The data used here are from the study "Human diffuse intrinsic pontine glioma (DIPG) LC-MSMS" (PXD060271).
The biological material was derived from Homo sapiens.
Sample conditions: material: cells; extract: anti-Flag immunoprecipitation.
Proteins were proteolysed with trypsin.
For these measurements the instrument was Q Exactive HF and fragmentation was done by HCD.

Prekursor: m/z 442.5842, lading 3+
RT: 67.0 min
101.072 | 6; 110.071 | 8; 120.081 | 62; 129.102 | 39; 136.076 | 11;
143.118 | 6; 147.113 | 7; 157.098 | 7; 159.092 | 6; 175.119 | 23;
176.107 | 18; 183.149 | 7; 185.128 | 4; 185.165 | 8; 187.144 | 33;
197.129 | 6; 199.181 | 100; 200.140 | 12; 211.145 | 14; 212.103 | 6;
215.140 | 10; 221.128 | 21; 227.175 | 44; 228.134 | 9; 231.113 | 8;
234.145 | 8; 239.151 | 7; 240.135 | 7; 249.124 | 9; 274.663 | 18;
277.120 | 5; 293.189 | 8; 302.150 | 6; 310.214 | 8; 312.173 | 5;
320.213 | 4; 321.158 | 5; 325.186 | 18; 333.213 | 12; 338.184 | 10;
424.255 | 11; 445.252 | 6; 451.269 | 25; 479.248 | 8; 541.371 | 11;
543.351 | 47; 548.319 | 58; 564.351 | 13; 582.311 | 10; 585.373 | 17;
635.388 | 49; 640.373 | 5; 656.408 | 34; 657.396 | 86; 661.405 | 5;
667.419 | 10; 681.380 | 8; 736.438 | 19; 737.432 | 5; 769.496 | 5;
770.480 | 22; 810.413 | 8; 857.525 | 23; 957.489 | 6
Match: GVLVFEVHNGVR
Chance of being right: 99%
Modified residues: none; Chemical formula: C60H96N18O16; Calculated monoisotopic mass: 1324.7252 Da; Precursor mass error: +4.2 ppm; Intensity explained: 17%; Bonds covered: 7 of 11; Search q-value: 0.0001; Source protein: Tyrosine-protein phosphatase non-receptor type 13 (PTPN13, Q12923); Organism: Homo sapiens; Precursor neutral mass: 1324.731 Da; Order not fixed by the main ion series: G1-V2, L3-V4, N9-V11
Matched peaks:
120.08,imm(F)
129.10,a2
175.12,y1
582.31,y5
110.07,imm(H)
479.25,y8++
810.41,y7
681.38,y6
157.10,b2
957.49,y8
445.25,y4